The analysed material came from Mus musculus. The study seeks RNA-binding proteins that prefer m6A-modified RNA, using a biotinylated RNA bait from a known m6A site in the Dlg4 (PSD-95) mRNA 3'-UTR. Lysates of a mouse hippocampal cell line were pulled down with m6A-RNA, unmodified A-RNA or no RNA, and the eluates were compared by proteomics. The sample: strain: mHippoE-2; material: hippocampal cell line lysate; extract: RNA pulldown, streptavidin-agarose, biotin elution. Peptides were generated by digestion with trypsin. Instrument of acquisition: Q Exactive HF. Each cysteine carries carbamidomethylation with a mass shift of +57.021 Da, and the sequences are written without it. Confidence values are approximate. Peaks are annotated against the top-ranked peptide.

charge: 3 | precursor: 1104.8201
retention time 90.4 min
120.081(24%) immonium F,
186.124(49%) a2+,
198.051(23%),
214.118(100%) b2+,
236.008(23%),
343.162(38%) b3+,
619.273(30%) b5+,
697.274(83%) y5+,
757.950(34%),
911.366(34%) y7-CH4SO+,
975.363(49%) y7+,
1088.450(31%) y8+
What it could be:
1) NVEFEPTYEEFPALENDSLLDYSCM(ox)QR | 0.60
Neutral mass: 3311.438 Da